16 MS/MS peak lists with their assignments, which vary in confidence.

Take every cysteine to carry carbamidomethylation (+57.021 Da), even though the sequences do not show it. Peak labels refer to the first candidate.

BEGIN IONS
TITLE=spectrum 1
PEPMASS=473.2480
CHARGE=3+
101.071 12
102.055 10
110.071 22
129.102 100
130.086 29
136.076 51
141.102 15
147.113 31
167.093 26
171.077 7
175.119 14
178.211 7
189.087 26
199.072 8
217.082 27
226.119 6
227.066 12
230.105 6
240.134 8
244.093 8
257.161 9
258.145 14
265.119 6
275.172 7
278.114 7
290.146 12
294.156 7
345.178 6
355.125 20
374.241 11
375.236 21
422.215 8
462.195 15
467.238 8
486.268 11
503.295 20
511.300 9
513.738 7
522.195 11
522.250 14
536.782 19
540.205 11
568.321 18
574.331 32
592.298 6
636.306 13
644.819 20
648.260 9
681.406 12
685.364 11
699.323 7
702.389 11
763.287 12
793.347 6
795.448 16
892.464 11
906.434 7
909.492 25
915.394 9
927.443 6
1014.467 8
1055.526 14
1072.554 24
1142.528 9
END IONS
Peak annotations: no assignments
Assignment: none found

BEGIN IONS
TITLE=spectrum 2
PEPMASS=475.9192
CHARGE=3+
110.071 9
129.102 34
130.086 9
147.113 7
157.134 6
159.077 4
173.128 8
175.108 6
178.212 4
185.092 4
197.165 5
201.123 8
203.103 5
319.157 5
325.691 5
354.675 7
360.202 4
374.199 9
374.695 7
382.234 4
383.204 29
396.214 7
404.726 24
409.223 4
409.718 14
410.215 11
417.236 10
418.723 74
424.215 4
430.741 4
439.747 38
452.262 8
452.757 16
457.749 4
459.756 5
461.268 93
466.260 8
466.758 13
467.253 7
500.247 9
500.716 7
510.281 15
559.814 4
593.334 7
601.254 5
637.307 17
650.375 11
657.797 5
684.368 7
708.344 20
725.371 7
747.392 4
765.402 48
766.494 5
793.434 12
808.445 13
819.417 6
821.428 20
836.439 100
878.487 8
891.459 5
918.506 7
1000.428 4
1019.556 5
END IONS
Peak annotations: no assignments
Assignment: none found

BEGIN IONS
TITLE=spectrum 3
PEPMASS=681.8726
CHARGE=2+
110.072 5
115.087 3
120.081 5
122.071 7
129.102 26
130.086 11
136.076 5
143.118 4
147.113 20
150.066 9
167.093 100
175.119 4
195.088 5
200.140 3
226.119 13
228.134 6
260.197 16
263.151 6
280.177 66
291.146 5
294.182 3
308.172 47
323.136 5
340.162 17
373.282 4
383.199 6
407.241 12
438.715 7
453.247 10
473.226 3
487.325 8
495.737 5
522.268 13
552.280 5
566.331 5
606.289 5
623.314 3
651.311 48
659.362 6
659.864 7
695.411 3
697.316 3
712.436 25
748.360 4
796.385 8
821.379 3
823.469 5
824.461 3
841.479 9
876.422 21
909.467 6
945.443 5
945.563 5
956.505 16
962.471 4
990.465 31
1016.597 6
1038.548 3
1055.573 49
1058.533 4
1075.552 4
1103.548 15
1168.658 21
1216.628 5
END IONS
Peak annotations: no assignments
Assignment: no reliable match

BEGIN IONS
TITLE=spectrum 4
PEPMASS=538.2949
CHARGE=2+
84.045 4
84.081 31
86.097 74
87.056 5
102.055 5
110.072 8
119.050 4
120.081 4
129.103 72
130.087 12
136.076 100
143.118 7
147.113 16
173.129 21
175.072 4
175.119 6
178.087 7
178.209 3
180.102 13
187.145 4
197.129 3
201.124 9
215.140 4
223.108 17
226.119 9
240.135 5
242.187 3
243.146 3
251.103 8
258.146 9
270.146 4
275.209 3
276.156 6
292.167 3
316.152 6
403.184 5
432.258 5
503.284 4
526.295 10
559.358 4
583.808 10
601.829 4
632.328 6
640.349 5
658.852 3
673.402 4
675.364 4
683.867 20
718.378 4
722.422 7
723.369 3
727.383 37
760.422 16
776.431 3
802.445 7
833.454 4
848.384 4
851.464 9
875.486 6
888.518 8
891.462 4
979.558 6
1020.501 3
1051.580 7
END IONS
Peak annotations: no assignments
Assignment: no reliable match

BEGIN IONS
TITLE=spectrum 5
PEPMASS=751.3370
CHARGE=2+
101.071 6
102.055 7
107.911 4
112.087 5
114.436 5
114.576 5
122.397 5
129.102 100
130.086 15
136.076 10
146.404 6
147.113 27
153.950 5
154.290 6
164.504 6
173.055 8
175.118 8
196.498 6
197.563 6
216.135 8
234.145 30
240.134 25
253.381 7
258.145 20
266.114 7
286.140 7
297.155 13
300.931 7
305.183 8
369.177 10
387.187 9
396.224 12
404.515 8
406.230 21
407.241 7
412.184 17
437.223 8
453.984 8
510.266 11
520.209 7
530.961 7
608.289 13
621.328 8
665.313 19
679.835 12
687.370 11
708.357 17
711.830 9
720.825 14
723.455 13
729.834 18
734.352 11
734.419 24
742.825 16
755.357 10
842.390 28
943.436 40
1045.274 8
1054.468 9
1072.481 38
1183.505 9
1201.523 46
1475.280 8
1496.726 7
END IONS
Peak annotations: 129.10 y1-H2O+ | 1201.52 y11+ | 943.44 y9+ | 1072.48 y10+ | 234.15 y2+ | 842.39 y8+ | 147.11 y1+ | 406.23 y4+ | 665.31 y12++ | 130.09 y1-NH3+ | 608.29 y6+ | 755.36 y7+ | 369.18 y7-H2O++ | 1054.47 y10-H2O+ | 1183.51 y11-H2O+ | 387.19 int KEE | 305.18 y3+ | 216.14 y2-H2O+ | 102.06 imm(E)
Assignment: (ac)-EKEETSFSDTASK with an M+1 precursor
P(correct): 0.99
Alternatives: -

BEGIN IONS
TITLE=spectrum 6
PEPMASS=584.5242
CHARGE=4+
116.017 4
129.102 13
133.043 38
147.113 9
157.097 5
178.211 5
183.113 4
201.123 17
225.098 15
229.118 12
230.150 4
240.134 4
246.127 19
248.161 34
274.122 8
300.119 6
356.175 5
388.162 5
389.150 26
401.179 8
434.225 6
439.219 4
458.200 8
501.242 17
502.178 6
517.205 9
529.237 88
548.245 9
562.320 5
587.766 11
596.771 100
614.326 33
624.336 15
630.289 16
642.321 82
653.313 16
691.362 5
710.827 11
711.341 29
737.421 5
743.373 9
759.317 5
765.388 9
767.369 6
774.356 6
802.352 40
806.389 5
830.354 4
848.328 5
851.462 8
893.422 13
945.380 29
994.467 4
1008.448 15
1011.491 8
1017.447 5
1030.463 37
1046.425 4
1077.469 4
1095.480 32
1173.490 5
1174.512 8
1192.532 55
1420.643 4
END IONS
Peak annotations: 596.77 y11++ | 529.24 b5+ | 642.32 b6+ | 1192.53 y11+ | 802.35 b7+ | 133.04 imm(C(cam)) | 1030.46 b9+ | 248.16 y2+ | 614.33 a6+ | 1095.48 y10+ | 389.15 int CID | 246.13 int IC-CO | 201.12 int ID-CO | 501.24 a5+ | 653.31 y12++ | 1008.45 y9+ | 129.10 y1-H2O+ | 893.42 y8+ | 229.12 int ID | 710.83 y13++ | 587.77 y11-H2O++ | 147.11 y1+ | 548.25 y10++ | 458.20 b4+ | 274.12 int IC | 401.18 b3+ | 300.12 int PSD | 767.37 y14++ | 774.36 a7+ | 502.18 int PSDSD | 434.23 y4+ | 562.32 y5+ | 806.39 y7+ | 691.36 y6+ | 1420.64 y13+ | 230.15 y2-H2O+ | 1077.47 y10-H2O+
Assignment: REDGAICIDLPSDSDEKADTK
P(correct): 0.99
Alternatives: -

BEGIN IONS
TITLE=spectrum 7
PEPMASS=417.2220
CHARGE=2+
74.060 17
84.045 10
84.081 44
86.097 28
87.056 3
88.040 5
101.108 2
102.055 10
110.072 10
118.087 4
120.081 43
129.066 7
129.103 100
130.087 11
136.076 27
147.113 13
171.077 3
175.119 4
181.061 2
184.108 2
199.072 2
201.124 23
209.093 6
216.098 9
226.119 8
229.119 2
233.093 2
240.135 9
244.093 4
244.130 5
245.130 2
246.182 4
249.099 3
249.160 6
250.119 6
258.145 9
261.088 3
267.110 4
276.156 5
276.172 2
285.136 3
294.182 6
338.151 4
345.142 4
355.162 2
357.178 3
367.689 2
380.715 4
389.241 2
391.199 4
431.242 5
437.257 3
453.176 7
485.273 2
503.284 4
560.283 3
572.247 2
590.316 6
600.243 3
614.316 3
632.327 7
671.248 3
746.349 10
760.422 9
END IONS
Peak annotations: no assignments
Assignment: none found

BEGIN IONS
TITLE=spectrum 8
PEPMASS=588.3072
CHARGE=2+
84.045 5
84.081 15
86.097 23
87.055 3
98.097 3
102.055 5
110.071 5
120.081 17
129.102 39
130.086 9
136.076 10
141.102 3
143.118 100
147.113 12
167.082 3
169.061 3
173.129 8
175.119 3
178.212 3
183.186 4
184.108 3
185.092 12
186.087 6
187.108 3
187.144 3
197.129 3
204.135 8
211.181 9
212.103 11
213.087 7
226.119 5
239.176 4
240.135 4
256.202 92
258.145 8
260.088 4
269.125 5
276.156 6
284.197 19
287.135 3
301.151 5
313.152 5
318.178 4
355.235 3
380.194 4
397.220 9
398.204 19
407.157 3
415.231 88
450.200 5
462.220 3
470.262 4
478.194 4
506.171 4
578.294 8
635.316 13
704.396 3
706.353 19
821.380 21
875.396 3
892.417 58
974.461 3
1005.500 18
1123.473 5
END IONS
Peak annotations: 143.12 a1+ | 256.20 a2+ | 892.42 y7+ | 129.10 y1-H2O+ | 86.10 imm(L/I) | 284.20 b2+ | 1005.50 y8+ | 84.08 imm(K-NH3) | 147.11 y1+ | 130.09 y1-NH3+ | 84.05 imm(E-H2O) | 102.06 imm(E) | 875.40 y7-NH3+ | 87.06 imm(N) | 287.14 b4++
Assignment: (ac)-KLCEITQNK
P(correct): 0.90
Alternatives: -

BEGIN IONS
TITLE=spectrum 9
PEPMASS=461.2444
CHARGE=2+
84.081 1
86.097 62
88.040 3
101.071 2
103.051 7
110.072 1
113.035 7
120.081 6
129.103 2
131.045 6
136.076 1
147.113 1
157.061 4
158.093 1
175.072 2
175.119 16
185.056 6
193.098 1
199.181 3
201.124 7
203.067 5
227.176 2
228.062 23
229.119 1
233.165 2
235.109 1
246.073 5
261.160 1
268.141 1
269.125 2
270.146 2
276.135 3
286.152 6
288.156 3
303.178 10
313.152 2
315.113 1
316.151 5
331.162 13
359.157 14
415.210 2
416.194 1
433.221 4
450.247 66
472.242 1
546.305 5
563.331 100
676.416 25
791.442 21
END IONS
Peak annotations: 563.33 y4+ | 450.25 y3+ | 86.10 imm(L/I) | 676.42 y5+ | 791.44 y6+ | 175.12 y1+ | 303.18 y2+ | 201.12 int DI-CO | 286.15 y2-NH3+ | 120.08 imm(F) | 546.31 y4-NH3+ | 433.22 y3-NH3+ | 199.18 int IL-CO | 276.14 int FQ | 88.04 imm(D) | 227.18 int IL | 233.17 int LF-CO | 101.07 imm(Q) | 229.12 int DI | 261.16 int LF | 158.09 y1-NH3+
Assignment: (ac)-SDILFQR with an M+1 precursor
P(correct): 0.90
Alternatives: -

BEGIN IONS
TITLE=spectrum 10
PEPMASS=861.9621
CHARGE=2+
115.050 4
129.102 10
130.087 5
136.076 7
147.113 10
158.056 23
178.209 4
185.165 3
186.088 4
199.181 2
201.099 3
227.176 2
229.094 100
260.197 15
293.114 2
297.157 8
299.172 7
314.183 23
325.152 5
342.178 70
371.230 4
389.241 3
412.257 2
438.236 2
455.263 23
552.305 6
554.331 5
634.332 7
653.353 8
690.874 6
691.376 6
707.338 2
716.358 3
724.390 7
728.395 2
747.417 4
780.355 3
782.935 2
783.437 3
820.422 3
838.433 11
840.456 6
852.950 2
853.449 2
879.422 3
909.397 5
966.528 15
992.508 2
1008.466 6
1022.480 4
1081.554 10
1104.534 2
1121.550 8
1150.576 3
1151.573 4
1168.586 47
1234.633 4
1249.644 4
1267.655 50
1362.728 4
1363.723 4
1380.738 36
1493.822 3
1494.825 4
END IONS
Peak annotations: no assignments
Assignment: unknown

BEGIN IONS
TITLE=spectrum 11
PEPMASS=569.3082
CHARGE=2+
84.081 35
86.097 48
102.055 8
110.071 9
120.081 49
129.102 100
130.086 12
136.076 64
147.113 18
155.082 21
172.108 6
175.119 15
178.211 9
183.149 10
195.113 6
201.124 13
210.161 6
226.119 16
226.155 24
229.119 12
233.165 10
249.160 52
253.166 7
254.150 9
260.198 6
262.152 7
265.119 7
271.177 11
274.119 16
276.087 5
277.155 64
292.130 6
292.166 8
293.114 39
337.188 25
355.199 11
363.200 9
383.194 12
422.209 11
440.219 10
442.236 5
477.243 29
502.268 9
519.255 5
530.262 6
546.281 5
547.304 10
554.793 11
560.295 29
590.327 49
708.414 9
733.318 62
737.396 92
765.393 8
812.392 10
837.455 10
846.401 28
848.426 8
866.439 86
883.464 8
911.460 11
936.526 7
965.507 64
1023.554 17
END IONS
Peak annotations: no assignments
Assignment: not identified

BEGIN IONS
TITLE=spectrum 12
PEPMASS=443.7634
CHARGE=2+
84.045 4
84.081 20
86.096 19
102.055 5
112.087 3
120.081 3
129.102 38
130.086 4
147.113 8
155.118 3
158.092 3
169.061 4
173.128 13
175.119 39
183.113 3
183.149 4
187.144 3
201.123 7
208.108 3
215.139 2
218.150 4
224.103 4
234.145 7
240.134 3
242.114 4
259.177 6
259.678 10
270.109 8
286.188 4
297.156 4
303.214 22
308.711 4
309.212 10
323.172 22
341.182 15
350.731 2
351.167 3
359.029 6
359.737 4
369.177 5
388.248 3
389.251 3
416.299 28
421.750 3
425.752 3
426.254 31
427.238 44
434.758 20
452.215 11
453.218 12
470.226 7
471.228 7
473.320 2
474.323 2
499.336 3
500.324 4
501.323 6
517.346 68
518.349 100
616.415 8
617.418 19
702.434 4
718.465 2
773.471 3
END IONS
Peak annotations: 518.35 y4+ 13C | 517.35 y4+ | 175.12 y1+ | 416.30 y3+ | 303.21 y2+ | 84.08 imm(K-NH3) | 86.10 imm(L/I) | 617.42 y5+ 13C | 341.18 a4+ | 452.22 b5-H2O+ | 259.68 y4++ 13C | 309.21 y5++ 13C | 270.11 b3+ | 616.42 y5+ | 470.23 b5+ | 259.18 y4++ | 501.32 y4-NH3+ 13C | 369.18 b4+ | 102.06 imm(E) | 308.71 y5++ | 84.05 a1+ | 242.11 a3+ | 286.19 y2-NH3+ | 169.06 b2+ | 500.32 y4-NH3+ | 351.17 b4-H2O+ | 158.09 y1-NH3+ | 112.09 imm(R-NH3) | 499.34 y4-H2O+
Assignment: (pyro)-EGTVTLKR with an M+1 precursor
P(correct): 0.99
Alternatives: -

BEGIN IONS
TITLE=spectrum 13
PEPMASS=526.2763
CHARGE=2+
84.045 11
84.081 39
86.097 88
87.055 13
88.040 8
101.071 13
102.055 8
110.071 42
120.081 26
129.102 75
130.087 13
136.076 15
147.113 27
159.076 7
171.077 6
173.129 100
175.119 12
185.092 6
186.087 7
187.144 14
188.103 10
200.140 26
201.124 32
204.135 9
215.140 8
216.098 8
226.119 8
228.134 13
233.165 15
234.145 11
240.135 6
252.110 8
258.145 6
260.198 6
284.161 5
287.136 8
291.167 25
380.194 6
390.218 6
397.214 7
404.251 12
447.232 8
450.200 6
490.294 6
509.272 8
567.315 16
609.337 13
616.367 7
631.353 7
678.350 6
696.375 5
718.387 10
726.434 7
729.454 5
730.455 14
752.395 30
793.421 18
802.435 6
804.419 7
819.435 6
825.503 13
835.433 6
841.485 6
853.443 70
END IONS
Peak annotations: 129.10 y1-H2O+ | 853.44 y8+ | 84.08 imm(K-NH3) | 201.12 y2-NH3+ | 752.40 y7+ | 147.11 y1+ | 200.14 y2-H2O+ | 120.08 imm(F) | 87.06 imm(N) | 130.09 y1-NH3+ | 404.25 y4+ | 240.14 int SVA-H2O | 450.20 int TNFS | 258.15 int SVA | 835.43 y8-H2O+
Assignment: (ac)-RTNFSSVAK
P(correct): 0.90
Alternatives: -

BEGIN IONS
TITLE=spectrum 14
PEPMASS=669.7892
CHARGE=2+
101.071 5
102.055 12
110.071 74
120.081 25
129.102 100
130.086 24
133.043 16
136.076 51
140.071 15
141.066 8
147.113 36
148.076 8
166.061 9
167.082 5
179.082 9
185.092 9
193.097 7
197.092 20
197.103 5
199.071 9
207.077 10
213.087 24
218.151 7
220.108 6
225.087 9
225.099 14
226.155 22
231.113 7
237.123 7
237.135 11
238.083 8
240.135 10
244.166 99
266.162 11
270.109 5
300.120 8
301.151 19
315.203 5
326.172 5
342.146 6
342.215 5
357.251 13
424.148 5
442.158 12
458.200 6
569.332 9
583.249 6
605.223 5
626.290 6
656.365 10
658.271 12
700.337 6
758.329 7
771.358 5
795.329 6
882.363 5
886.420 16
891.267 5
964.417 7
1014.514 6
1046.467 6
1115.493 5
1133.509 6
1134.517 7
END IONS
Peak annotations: 129.10 y1-H2O+ | 244.17 y2+ | 136.08 imm(Y) | 147.11 y1+ | 130.09 y1-NH3+ | 226.16 y2-H2O+ | 357.25 y3+ | 1134.52 y9+ 13C | 1133.51 y9+ | 1046.47 y8+ | 458.20 y7-NH3++ | 1115.49 y9-H2O+
Assignment: (ac)-YSNLS(ph)KS(ph)IPK
P(correct): 0.90
Alternatives: (ac)-YS(ph)NLS(ph)KSIPK (prob. 0.05)

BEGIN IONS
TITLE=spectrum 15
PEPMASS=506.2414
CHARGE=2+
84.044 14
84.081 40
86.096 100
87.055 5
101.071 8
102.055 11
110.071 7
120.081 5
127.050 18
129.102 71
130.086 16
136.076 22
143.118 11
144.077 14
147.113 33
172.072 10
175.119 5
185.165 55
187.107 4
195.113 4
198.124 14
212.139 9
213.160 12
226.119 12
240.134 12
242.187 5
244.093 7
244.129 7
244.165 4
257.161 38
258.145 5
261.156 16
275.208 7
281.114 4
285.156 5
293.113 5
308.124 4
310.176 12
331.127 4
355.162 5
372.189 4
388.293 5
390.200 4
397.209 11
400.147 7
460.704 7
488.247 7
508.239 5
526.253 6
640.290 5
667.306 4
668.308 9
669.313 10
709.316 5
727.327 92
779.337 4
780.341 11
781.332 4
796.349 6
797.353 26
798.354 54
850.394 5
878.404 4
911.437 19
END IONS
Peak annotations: 727.33 y6+ | 129.10 y1-H2O+ | 84.08 imm(K-NH3) | 257.16 a2+ | 147.11 y1+ | 136.08 imm(Y) | 130.09 y1-NH3+ | 84.04 imm(E-H2O) | 310.18 y2+ | 102.06 imm(E) | 143.12 a1+ | 397.21 y3+ | 640.29 y5+ | 709.32 y6-H2O+ | 285.16 b2+ | 87.06 imm(N) | 355.16 b3-NH3+ | 331.13 int NSE | 372.19 b3+
Assignment: (ac)-KNSENSYK
P(correct): 0.98
Alternatives: -

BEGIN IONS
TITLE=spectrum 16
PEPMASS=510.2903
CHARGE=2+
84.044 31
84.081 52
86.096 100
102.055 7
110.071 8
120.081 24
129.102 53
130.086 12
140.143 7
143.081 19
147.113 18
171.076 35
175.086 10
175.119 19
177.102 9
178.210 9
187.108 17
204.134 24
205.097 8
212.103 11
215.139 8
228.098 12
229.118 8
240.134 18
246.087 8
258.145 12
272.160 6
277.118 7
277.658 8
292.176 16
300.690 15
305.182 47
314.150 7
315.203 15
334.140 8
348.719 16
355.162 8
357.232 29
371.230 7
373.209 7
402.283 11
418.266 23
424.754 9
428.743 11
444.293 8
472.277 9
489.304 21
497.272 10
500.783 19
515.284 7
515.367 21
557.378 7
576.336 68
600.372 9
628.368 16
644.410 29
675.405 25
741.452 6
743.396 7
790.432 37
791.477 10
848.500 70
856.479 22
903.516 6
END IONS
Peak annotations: 86.10 imm(L/I) | 848.50 y7+ | 84.08 imm(K-NH3) | 171.08 b1+ | 84.04 imm(E-H2O) | 644.41 y5+ | 120.08 imm(F) | 515.37 y4+ | 500.78 precursor-H2O++ | 175.12 y1+ | 143.08 a1+ | 228.10 b2+ | 402.28 y3+ | 791.48 y6+ | 424.75 y7++ | 334.14 int GFE | 102.06 imm(E)
Assignment: (ac)-QGFEIVKR with an M+1 precursor
P(correct): 0.99
Alternatives: -

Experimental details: Sample origin: Borreliella burgdorferi. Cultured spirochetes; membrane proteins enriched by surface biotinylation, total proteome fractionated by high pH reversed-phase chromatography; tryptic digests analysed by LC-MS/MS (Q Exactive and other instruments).